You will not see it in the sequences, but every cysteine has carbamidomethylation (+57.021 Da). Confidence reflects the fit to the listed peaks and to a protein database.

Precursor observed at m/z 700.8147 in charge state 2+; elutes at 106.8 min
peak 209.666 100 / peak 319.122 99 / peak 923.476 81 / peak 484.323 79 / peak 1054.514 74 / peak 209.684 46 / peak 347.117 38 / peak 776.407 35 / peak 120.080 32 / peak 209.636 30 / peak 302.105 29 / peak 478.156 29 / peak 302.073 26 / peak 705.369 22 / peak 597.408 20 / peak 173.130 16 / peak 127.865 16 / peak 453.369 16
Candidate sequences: {"CWMFAALNTMR": "fairly confident"}
Mods: only the fixed ones
Formula: C61H93N17O15S3
Share of listed intensity explained: 52%
Bond coverage: 4 of 10
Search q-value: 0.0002
Observed mass: 1399.615 Da
Peaks accounted for: immonium F (120.080), a_2 (319.122), b_2 (347.117), b_3 (478.156), y_6 (705.369), y_7 (776.407), y_8 (923.476), y_9 (1054.514)

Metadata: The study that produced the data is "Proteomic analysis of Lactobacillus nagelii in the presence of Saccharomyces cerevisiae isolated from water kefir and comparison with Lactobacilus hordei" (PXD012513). Experimental condition: organism: Liquorilactobacillus hordei; strain: TMW 1.1822; material: whole culture cells; treatment: none (single culture); time: 10 hour; medium: water kefir medium. Cleaved with trypsin. Fragment spectra were generated by HCD and measured on Q Exactive HF.